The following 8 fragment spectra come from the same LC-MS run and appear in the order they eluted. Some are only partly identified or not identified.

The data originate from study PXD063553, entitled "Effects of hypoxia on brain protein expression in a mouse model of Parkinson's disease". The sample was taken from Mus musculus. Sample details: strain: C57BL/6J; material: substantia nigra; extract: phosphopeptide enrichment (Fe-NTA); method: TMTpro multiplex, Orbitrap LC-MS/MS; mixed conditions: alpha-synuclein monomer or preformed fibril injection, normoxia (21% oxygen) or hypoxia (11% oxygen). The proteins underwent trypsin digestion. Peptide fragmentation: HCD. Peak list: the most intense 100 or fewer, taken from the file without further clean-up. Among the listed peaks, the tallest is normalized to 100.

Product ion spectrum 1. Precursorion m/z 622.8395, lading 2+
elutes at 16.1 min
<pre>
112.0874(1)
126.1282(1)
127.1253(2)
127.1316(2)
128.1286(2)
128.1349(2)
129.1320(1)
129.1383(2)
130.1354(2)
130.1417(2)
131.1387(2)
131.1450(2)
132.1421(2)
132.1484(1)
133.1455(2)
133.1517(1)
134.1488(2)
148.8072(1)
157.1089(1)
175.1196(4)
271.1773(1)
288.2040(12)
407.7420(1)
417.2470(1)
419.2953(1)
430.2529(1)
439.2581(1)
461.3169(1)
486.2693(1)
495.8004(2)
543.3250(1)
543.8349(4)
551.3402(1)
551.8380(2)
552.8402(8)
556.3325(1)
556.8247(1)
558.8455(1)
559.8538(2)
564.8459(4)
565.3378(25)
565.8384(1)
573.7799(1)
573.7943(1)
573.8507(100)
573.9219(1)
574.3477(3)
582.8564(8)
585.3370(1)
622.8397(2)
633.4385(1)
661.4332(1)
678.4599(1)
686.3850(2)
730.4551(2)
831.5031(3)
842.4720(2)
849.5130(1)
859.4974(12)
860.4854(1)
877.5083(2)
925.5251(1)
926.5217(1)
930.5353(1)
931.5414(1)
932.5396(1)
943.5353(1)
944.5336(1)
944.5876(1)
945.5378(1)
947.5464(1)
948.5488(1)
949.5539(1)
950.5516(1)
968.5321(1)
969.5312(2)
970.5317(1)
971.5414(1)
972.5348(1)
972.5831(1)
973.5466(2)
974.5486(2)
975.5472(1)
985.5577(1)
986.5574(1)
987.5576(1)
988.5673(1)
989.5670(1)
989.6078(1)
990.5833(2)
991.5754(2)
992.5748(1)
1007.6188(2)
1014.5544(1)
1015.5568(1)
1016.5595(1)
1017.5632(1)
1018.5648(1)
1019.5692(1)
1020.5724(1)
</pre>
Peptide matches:
1. [TMTpro]-RTVS[Phospho]EIR [50%]
2. [TMTpro]-RT[Phospho]VSEIR [45%]
The peaks do not settle the modification site.
Taxon: Mus musculus; Observed mass: 1243.664 Da
Fragment ions, taking the likeliest candidate:
* 573.8507 = parent-H3PO4++
* 288.2040 = y2
* 859.4974 = b5-H3PO4
* 175.1196 = y1
* 574.3477 = parent-H3PO4++ isotope
* 622.8397 = parent++
* 127.1316 = tag reporter
* 129.1383 = tag reporter
* 134.1488 = tag reporter
* 130.1354 = tag reporter
* 131.1450 = tag reporter
* 128.1349 = tag reporter
* 127.1253 = tag reporter
* 133.1455 = tag reporter
* 130.1417 = tag reporter
* 686.3850 = y6-H3PO4
* 730.4551 = b4-H3PO4
* 128.1286 = tag reporter
* 132.1421 = tag reporter
* 131.1387 = tag reporter
* 129.1320 = tag reporter
* 132.1484 = tag reporter
* 972.5831 = b6-H3PO4
* 126.1282 = tag reporter
* 461.3169 = b1
* 133.1517 = tag reporter
* 430.2529 = b5-H3PO4++
* 585.3370 = y5-H3PO4
* 417.2470 = y3
* 112.0874 = imm R-NH3
* 661.4332 = b3
* 486.2693 = y4-H3PO4
* 271.1773 = y2-NH3
* 633.4385 = a3
* 157.1089 = y1-H2O

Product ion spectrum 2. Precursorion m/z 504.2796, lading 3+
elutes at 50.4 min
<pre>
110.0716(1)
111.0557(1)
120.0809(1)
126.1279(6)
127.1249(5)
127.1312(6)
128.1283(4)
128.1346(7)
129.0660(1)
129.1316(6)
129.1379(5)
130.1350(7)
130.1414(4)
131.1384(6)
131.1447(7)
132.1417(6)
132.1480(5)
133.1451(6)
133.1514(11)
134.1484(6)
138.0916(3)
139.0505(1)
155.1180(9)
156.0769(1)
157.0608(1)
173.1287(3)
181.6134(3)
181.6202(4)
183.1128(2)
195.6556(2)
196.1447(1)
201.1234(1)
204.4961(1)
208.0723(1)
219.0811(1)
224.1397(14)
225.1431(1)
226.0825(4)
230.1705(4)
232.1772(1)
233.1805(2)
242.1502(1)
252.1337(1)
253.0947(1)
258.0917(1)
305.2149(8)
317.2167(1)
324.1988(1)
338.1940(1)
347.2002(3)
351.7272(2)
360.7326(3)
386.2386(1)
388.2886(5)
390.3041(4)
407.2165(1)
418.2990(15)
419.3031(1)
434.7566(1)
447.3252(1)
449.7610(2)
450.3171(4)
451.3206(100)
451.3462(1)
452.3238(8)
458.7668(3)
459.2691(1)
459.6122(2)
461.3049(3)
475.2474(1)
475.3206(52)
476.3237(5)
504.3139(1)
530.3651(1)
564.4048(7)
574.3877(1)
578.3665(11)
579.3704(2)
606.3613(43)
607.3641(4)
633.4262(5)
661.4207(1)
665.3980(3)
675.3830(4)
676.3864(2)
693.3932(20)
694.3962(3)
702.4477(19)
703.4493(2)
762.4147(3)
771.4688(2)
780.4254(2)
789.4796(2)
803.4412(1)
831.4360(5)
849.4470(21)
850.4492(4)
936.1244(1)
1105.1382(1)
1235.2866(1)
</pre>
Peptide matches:
1. [TMTpro]-IGMSSS[Phospho]IK[TMTpro] [95%]
Calculated monoisotopic mass: 1509.8123 Da; Taxon: Mus musculus; Observed mass: 1509.817 Da; Residues the ladder does not order: none
Fragment ions:
* 451.3206 = y1
* 475.3206 = b2
* 606.3613 = b3
* 849.4470 = b6-H3PO4
* 693.3932 = b4
* 418.2990 = b1
* 578.3665 = a3
* 133.1514 = tag reporter
* 452.3238 = y1 isotope
* 305.2149 = tag ion
* 131.1447 = tag reporter
* 130.1350 = tag reporter
* 564.4048 = y2
* 128.1346 = tag reporter
* 133.1451 = tag reporter
* 131.1384 = tag reporter
* 126.1279 = tag reporter
* 127.1312 = tag reporter
* 129.1316 = tag reporter
* 132.1417 = tag reporter
* 134.1484 = tag reporter
* 132.1480 = tag reporter
* 129.1379 = tag reporter
* 127.1249 = tag reporter
* 633.4262 = y3-H3PO4
* 476.3237 = b2 isotope
* 390.3041 = a1
* 850.4492 = b6-H3PO4 isotope
* 128.1283 = tag reporter
* 675.3830 = b4-H2O
* 607.3641 = b3 isotope
* 130.1414 = tag reporter
* 694.3962 = b4 isotope
* 360.7326 = y4-H3PO4++
* 665.3980 = a4
* 762.4147 = b5-H2O
* 780.4254 = b5
* 676.3864 = b4-H2O isotope
* 579.3704 = a3 isotope
* 219.0811 = MS internal
* 419.3031 = b1 isotope
* 317.2167 = y3-H3PO4++
* 447.3252 = a2

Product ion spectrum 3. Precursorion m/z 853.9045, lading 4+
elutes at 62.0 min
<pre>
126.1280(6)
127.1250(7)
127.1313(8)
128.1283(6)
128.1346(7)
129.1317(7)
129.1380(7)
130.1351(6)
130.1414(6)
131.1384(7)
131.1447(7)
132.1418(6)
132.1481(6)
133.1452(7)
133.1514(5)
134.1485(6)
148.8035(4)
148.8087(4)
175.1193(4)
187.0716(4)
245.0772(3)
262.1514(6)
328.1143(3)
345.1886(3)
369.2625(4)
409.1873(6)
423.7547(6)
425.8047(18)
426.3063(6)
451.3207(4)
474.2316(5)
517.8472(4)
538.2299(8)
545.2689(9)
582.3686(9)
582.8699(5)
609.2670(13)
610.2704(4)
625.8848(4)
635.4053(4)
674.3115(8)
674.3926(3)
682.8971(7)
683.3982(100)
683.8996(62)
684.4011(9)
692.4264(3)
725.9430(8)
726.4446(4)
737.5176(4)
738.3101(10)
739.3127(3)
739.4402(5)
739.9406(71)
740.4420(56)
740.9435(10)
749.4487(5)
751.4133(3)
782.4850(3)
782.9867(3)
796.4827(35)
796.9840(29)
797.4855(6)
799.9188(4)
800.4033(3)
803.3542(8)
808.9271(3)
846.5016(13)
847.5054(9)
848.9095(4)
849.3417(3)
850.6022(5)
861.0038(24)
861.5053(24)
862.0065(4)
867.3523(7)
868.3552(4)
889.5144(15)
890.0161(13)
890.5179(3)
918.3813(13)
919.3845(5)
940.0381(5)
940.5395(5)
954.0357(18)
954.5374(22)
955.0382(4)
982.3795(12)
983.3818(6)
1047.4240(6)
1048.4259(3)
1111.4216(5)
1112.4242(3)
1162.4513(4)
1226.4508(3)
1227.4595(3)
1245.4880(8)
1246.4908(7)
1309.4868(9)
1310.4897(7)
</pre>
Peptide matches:
1. [TMTpro]-K[TMTpro]LPSESDLLEGEVT[Phospho]DEDEEAEM[Oxidation]SR [99%]
Calculated monoisotopic mass: 3411.5774 Da; Taxon: Mus musculus; Observed mass: 3411.589 Da; Residues the ladder does not order: P3-S4, V13-T14
Fragment ions:
* 683.3982 = b7++
* 739.9406 = b8++
* 683.8996 = b7++ isotope
* 740.4420 = b8++ isotope
* 796.4827 = b9++
* 796.9840 = b9++ isotope
* 861.5053 = b10++ isotope
* 861.0038 = b10++
* 954.5374 = b12++ isotope
* 954.0357 = b12++
* 425.8047 = b2++
* 889.5144 = b11++
* 609.2670 = y5
* 890.0161 = b11++ isotope
* 918.3813 = y8-CH4SO
* 982.3795 = y8
* 738.3101 = y6
* 740.9435 = b8++ 2nd isotope
* 1309.4868 = y11-H3PO4
* 545.2689 = y5-CH4SO
* 582.3686 = b5++
* 684.4011 = b7++ 2nd isotope
* 803.3542 = y7-CH4SO
* 127.1313 = tag reporter
* 674.3115 = y6-CH4SO
* 538.2299 = y4
* 129.1380 = tag reporter
* 1310.4897 = y11-H3PO4 isotope
* 867.3523 = y7
* 127.1250 = tag reporter
* 133.1452 = tag reporter
* 131.1447 = tag reporter
* 129.1317 = tag reporter
* 131.1384 = tag reporter
* 128.1346 = tag reporter
* 132.1481 = tag reporter
* 409.1873 = y3
* 128.1283 = tag reporter
* 130.1351 = tag reporter
* 132.1418 = tag reporter
* 1047.4240 = y9-CH4SO
* 134.1485 = tag reporter
* 130.1414 = tag reporter
* 797.4855 = b9++ 2nd isotope
* 983.3818 = y8 isotope
* 262.1514 = y2
* 426.3063 = b2++ isotope
* 126.1280 = tag reporter
* 919.3845 = y8-CH4SO isotope
* 1111.4216 = y9
* 582.8699 = b5++ isotope
* 850.6022 = b2
* 474.2316 = y4-CH4SO
* 133.1514 = tag reporter
* 737.5176 = b1
* 862.0065 = b10++ 2nd isotope
* 517.8472 = b4++
* 187.0716 = EG internal
* 868.3552 = y7 isotope
* 1162.4513 = y10-CH4SO
* 369.2625 = b1++
* 955.0382 = b12++ 2nd isotope
* 175.1193 = y1
* 625.8848 = b6++
* 610.2704 = y5 isotope
* 345.1886 = y3-CH4SO
* 1048.4259 = y9-CH4SO isotope
* 674.3926 = b7-H2O++
* 1112.4242 = y9 isotope
* 1227.4595 = y10 isotope
* 739.3127 = y6 isotope
* 890.5179 = b11++ 2nd isotope
* 849.3417 = y7-H2O
* 245.0772 = DE internal
* 1226.4508 = y10

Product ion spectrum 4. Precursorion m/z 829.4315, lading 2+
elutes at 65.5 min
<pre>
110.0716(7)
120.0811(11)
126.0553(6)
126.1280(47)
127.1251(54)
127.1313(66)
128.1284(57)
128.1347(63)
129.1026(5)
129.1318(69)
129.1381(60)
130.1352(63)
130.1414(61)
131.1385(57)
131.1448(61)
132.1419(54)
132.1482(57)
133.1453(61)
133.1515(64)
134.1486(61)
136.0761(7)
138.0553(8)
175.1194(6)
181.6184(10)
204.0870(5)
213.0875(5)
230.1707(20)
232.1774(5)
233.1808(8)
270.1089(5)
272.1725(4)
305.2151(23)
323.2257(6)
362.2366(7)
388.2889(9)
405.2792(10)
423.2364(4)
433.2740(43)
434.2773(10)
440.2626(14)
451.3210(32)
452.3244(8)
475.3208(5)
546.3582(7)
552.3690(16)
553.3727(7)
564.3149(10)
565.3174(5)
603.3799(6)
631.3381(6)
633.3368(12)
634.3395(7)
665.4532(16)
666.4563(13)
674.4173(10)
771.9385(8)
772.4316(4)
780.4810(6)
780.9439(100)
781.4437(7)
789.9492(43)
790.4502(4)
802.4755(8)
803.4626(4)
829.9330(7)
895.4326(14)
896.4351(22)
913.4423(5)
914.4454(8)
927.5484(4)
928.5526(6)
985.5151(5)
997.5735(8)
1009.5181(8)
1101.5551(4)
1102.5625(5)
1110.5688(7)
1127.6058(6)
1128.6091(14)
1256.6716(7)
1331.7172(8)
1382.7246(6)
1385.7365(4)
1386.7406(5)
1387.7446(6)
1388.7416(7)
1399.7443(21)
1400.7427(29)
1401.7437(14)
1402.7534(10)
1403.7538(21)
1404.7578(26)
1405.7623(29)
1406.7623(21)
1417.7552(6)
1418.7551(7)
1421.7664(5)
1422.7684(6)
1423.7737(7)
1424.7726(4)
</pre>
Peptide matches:
1. [TMTpro]-QMS[Phospho]FDLTK[TMTpro] [99%]
Calculated monoisotopic mass: 1656.8443 Da; Observed mass: 1656.848 Da; Residues the ladder does not order: none
Fragment ions:
* 129.1318 = tag reporter
* 127.1313 = tag reporter
* 133.1515 = tag reporter
* 128.1347 = tag reporter
* 130.1352 = tag reporter
* 131.1448 = tag reporter
* 134.1486 = tag reporter
* 133.1453 = tag reporter
* 130.1414 = tag reporter
* 129.1381 = tag reporter
* 131.1385 = tag reporter
* 128.1284 = tag reporter
* 132.1482 = tag reporter
* 127.1251 = tag reporter
* 132.1419 = tag reporter
* 126.1280 = tag reporter
* 433.2740 = b1
* 451.3210 = y1
* 305.2151 = tag ion
* 552.3690 = y2
* 665.4532 = y3
* 895.4326 = b5-H3PO4
* 666.4563 = y3 isotope
* 633.3368 = b3-H3PO4
* 120.0811 = imm F
* 405.2792 = a1
* 564.3149 = b2
* 434.2773 = b1 isotope
* 452.3244 = y1 isotope
* 634.3395 = b3-H3PO4 isotope
* 553.3727 = y2 isotope
* 780.4810 = y4
* 1127.6058 = y7-H3PO4
* 565.3174 = b2 isotope
* 927.5484 = y5

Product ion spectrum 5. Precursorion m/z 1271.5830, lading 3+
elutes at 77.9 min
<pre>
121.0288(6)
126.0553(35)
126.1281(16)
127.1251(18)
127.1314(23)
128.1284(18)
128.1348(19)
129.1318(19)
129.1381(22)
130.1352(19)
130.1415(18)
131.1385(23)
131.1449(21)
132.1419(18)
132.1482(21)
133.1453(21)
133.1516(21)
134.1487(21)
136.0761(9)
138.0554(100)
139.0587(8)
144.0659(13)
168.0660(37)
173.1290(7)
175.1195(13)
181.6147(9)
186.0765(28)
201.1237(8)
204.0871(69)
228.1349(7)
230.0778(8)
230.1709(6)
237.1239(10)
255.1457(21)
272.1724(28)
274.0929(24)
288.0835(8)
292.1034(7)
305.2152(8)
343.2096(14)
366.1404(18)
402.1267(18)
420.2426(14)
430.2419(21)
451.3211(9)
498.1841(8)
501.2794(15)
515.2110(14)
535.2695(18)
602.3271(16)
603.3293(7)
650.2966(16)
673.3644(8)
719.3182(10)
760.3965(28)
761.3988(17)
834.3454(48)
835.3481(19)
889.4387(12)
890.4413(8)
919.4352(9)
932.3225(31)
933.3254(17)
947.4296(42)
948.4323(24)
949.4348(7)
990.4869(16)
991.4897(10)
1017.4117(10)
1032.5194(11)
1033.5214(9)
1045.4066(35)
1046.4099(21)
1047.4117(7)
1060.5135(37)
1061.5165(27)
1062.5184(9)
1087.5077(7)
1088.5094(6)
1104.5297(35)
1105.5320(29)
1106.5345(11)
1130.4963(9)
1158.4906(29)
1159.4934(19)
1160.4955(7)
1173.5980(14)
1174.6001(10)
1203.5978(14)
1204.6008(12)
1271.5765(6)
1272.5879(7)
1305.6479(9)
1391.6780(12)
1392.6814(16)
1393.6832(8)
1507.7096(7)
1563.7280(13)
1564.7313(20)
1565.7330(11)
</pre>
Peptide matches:
1. [TMTpro]-DDDS[Phospho]DLILNDGDISLTYGDSTVNTESATASAPR [99%]
Calculated monoisotopic mass: 3811.7122 Da; Taxon: Mus musculus; Observed mass: 3811.727 Da; Residues the ladder does not order: S4-D5, L8-Y17, G18-D19, S20-T21
Fragment ions:
* 834.3454 = b5-H3PO4
* 947.4296 = b6-H3PO4
* 1060.5135 = b7-H3PO4
* 1045.4066 = b6
* 1104.5297 = y11
* 932.3225 = b5
* 1158.4906 = b7
* 1105.5320 = y11 isotope
* 272.1724 = y2
* 760.3965 = y8
* 1061.5165 = b7-H3PO4 isotope
* 948.4323 = b6-H3PO4 isotope
* 127.1314 = tag reporter
* 131.1385 = tag reporter
* 129.1381 = tag reporter
* 133.1516 = tag reporter
* 134.1487 = tag reporter
* 430.2419 = y4
* 133.1453 = tag reporter
* 255.1457 = y2-NH3
* 132.1482 = tag reporter
* 1046.4099 = b6 isotope
* 131.1449 = tag reporter
* 1564.7313 = y16 isotope
* 835.3481 = b5-H3PO4 isotope
* 128.1348 = tag reporter
* 129.1318 = tag reporter
* 130.1352 = tag reporter
* 1159.4934 = b7 isotope
* 127.1251 = tag reporter
* 128.1284 = tag reporter
* 402.1267 = NDGD internal
* 132.1419 = tag reporter
* 535.2695 = b2
* 130.1415 = tag reporter
* 933.3254 = b5 isotope
* 761.3988 = y8 isotope
* 990.4869 = y10
* 602.3271 = y6
* 650.2966 = b3
* 1392.6814 = y14 isotope
* 126.1281 = tag reporter
* 501.2794 = y5
* 420.2426 = b1
* 343.2096 = y3
* 1203.5978 = y12
* 1173.5980 = b8-H3PO4
* 175.1195 = y1
* 1563.7280 = y16
* 889.4387 = y9
* 1391.6780 = y14
* 1204.6008 = y12 isotope
* 1106.5345 = y11 2nd isotope
* 1565.7330 = y16 2nd isotope
* 1174.6001 = b8-H3PO4 isotope
* 719.3182 = b4-H3PO4
* 1017.4117 = a6
* 991.4897 = y10 isotope
* 1130.4963 = a7
* 1062.5184 = b7-H3PO4 2nd isotope
* 136.0761 = imm Y
* 230.0778 = ND internal
* 201.1237 = IS internal
* 305.2152 = tag ion
* 673.3644 = y7
* 288.0835 = DGD internal
* 1393.6832 = y14 2nd isotope
* 890.4413 = y9 isotope
* 1087.5077 = y11-NH3
* 1047.4117 = b6 2nd isotope
* 949.4348 = b6-H3PO4 2nd isotope
* 1160.4955 = b7 2nd isotope
* 603.3293 = y6 isotope
* 228.1349 = LN internal
* 173.1290 = IS-CO internal
* 1271.5765 = parent+++
* 1088.5094 = y11-NH3 isotope

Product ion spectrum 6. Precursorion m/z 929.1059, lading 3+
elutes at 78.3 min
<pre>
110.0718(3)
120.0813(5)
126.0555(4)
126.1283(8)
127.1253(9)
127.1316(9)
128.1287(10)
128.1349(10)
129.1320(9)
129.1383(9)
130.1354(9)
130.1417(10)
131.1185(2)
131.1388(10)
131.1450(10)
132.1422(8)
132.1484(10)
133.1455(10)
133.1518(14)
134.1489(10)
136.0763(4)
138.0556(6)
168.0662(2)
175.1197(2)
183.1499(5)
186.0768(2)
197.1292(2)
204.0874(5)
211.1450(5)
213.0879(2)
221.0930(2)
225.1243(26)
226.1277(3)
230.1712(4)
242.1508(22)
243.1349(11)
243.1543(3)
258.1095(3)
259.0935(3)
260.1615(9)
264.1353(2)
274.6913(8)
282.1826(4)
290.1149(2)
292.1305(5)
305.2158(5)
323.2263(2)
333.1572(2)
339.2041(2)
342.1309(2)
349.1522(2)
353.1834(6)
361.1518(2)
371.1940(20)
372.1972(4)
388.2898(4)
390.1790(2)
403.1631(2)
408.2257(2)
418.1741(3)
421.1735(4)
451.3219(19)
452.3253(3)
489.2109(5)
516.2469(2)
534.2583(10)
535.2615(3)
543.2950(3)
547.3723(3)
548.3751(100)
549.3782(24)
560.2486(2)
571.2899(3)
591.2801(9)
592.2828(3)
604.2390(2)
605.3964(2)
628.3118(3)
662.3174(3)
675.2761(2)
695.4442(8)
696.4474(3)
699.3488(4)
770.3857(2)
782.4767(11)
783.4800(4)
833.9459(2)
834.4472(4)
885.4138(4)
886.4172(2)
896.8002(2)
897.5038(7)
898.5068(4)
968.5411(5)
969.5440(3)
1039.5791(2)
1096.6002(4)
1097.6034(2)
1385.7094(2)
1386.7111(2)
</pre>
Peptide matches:
1. [Acetyl]-SLQYGAEETPLAGS[Phospho]YGAADSFPK[TMTpro] [90%]
2. [Acetyl]-SLQYGAEET[Phospho]PLAGSYGAADSFPK[TMTpro] [5%]
The peaks do not settle the modification site.
Calculated monoisotopic mass: 2784.2856 Da; Taxon: Mus musculus; Observed mass: 2784.296 Da; Residues the ladder does not order: S1-L2, E7-Y15
Fragment ions, taking the likeliest candidate:
* 548.3751 = y2
* 225.1243 = b2-H2O
* 549.3782 = y2 isotope
* 242.1508 = LQ internal
* 371.1940 = b3
* 451.3219 = y1
* 133.1518 = tag reporter
* 243.1349 = b2
* 782.4767 = y4
* 131.1388 = tag reporter
* 131.1450 = tag reporter
* 128.1349 = tag reporter
* 133.1455 = tag reporter
* 128.1287 = tag reporter
* 130.1417 = tag reporter
* 134.1489 = tag reporter
* 534.2583 = b4
* 132.1484 = tag reporter
* 130.1354 = tag reporter
* 127.1316 = tag reporter
* 129.1383 = tag reporter
* 591.2801 = b5
* 129.1320 = tag reporter
* 127.1253 = tag reporter
* 274.6913 = y2++
* 695.4442 = y3
* 132.1422 = tag reporter
* 126.1283 = tag reporter
* 897.5038 = y5
* 353.1834 = b3-H2O
* 305.2158 = tag ion
* 183.1499 = PL-CO internal
* 968.5411 = y6
* 292.1305 = QY internal
* 120.0813 = imm F
* 211.1450 = PL internal
* 136.0763 = imm Y
* 783.4800 = y4 isotope
* 372.1972 = b3 isotope
* 421.1735 = YGAE internal
* 282.1826 = PLA internal
* 834.4472 = y14-H3PO4++ isotope
* 898.5068 = y5 isotope
* 1096.6002 = y8
* 662.3174 = b6
* 592.2828 = b5 isotope
* 535.2615 = b4 isotope
* 969.5440 = y6 isotope
* 452.3253 = y1 isotope
* 696.4474 = y3 isotope
* 226.1277 = b2-H2O isotope
* 243.1543 = LQ internal isotope
* 258.1095 = GAE internal
* 259.0935 = EE internal
* 264.1353 = QY-CO internal
* 349.1522 = QYG internal
* 221.0930 = YG internal
* 1097.6034 = y8 isotope
* 833.9459 = y14-H3PO4++
* 1385.7094 = y11-H3PO4
* 516.2469 = b4-H2O
* 339.2041 = PLAG internal
* 1386.7111 = y11-H3PO4 isotope
* 1039.5791 = y7

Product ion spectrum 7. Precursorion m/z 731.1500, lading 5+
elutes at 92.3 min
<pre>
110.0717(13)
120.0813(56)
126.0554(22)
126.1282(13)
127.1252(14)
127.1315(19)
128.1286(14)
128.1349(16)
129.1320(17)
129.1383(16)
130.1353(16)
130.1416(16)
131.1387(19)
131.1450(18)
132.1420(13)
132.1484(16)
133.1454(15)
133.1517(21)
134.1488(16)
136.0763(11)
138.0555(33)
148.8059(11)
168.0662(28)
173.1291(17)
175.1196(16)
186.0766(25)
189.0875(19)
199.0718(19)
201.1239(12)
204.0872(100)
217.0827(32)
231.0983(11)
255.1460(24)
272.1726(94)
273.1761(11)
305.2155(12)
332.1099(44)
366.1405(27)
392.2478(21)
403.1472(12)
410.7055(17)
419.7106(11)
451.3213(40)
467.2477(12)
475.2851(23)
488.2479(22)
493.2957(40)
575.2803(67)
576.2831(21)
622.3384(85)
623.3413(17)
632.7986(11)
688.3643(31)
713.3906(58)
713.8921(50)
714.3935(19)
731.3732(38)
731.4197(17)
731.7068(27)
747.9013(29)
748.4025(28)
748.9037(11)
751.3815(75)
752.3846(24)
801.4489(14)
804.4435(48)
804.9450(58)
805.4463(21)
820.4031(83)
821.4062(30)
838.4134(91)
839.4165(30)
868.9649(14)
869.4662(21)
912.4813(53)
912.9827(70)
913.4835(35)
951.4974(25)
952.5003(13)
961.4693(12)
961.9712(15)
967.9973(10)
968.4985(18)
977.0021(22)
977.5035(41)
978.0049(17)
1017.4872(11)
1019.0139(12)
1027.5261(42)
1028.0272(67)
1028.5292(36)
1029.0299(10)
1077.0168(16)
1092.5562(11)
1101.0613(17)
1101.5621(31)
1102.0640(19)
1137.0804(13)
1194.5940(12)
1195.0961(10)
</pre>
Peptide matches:
1. [TMTpro]-STEESLSEDAFTESELS[Phospho]PIREELLSSEPR [99%]
Calculated monoisotopic mass: 3650.7049 Da; Taxon: Mus musculus; Observed mass: 3650.714 Da; Residues the ladder does not order: S7-E13, S14-S17, P18-E22, S26-E27
Fragment ions:
* 272.1726 = y2
* 838.4134 = b5
* 622.3384 = b3
* 820.4031 = b5-H2O
* 751.3815 = b4
* 575.2803 = y5
* 1028.0272 = y18-H3PO4++ isotope
* 713.3906 = y12++
* 804.9450 = y14-H3PO4++ isotope
* 120.0813 = imm F
* 912.4813 = y8-H2O
* 713.8921 = y12++ isotope
* 804.4435 = y14-H3PO4++
* 332.1099 = SED internal
* 1027.5261 = y18-H3PO4++
* 977.5035 = y17-H3PO4++ isotope
* 493.2957 = b2
* 1028.5292 = y18-H3PO4++ 2nd isotope
* 913.4835 = y8-H2O isotope
* 217.0827 = ES internal
* 1101.5621 = y19-H3PO4++ isotope
* 688.3643 = y6
* 839.4165 = b5 isotope
* 821.4062 = b5-H2O isotope
* 747.9013 = y13-H3PO4++
* 748.4025 = y13-H3PO4++ isotope
* 951.4974 = b6
* 752.3846 = b4 isotope
* 255.1460 = y2-NH3
* 475.2851 = b2-H2O
* 977.0021 = y17-H3PO4++
* 488.2479 = y4
* 392.2478 = b1
* 805.4463 = y14-H3PO4++ 2nd isotope
* 869.4662 = y15-H3PO4++ isotope
* 133.1517 = tag reporter
* 576.2831 = y5 isotope
* 199.0718 = ES-H2O internal
* 127.1315 = tag reporter
* 714.3935 = y12++ 2nd isotope
* 189.0875 = ES-CO internal
* 1102.0640 = y19-H3PO4++ 2nd isotope
* 131.1387 = tag reporter
* 131.1450 = tag reporter
* 623.3413 = b3 isotope
* 978.0049 = y17-H3PO4++ 2nd isotope
* 1101.0613 = y19-H3PO4++
* 129.1320 = tag reporter
* 173.1291 = SL-CO internal
* 128.1349 = tag reporter
* 129.1383 = tag reporter
* 134.1488 = tag reporter
* 130.1416 = tag reporter
* 132.1484 = tag reporter
* 175.1196 = y1
* 130.1353 = tag reporter
* 133.1454 = tag reporter
* 961.9712 = y16++ isotope
* 128.1286 = tag reporter
* 127.1252 = tag reporter
* 801.4489 = y7
* 868.9649 = y15-H3PO4++
* 132.1420 = tag reporter
* 126.1282 = tag reporter
* 952.5003 = b6 isotope
* 961.4693 = y16++
* 201.1239 = SL internal
* 305.2155 = tag ion
* 403.1472 = SEDA internal
* 1017.4872 = y17-NH3++
* 748.9037 = y13-H3PO4++ 2nd isotope
* 231.0983 = TE internal
* 273.1761 = y2 isotope
* 1029.0299 = y18-H3PO4++ 3rd isotope

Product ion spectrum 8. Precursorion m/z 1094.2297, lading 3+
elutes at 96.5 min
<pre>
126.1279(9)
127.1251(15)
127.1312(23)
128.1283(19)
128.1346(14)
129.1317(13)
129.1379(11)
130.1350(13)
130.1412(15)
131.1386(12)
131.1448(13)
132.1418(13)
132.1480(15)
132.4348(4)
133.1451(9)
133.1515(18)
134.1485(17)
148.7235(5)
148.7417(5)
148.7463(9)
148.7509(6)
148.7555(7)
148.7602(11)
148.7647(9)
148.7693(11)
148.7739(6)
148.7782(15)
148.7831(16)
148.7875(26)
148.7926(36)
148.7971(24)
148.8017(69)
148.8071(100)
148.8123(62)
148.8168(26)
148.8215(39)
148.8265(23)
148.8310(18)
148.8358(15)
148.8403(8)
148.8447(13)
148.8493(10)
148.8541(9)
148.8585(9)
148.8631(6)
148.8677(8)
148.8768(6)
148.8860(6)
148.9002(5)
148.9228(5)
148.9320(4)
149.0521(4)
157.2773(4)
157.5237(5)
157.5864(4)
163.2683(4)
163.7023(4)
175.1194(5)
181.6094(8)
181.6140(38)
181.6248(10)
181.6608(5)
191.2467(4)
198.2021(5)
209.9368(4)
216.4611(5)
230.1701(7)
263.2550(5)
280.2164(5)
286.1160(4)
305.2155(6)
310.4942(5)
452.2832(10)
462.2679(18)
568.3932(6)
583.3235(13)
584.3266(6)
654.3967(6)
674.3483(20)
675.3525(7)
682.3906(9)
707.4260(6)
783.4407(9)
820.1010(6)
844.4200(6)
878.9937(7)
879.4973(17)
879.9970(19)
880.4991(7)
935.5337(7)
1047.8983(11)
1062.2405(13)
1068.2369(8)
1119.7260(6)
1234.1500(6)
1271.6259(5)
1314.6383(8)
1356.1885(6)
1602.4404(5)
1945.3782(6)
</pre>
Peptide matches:
1. [TMTpro]-FMVTPTK[TMTpro]IDDIPGLSDTS[Phospho]PDLSSR [80%]
2. [TMTpro]-FMVTPTK[TMTpro]IDDIPGLSDT[Phospho]SPDLSSR [5%]
The peaks do not settle the modification site.
Observed mass: 3279.667 Da
Fragment ions, taking the likeliest candidate:
* 127.1312 = tag reporter
* 674.3483 = y6
* 128.1283 = tag reporter
* 133.1515 = tag reporter
* 462.2679 = y4
* 134.1485 = tag reporter
* 130.1412 = tag reporter
* 132.1480 = tag reporter
* 127.1251 = tag reporter
* 128.1346 = tag reporter
* 132.1418 = tag reporter
* 129.1317 = tag reporter
* 130.1350 = tag reporter
* 131.1448 = tag reporter
* 583.3235 = b2
* 131.1386 = tag reporter
* 129.1379 = tag reporter
* 452.2832 = b1
* 133.1451 = tag reporter
* 783.4407 = b4
* 126.1279 = tag reporter
* 682.3906 = b3
* 878.9937 = b10++
* 935.5337 = b11++
* 675.3525 = y6 isotope
* 305.2155 = tag ion
* 584.3266 = b2 isotope
* 654.3967 = a3
* 844.4200 = y8-H3PO4
* 707.4260 = b7++
* 175.1194 = y1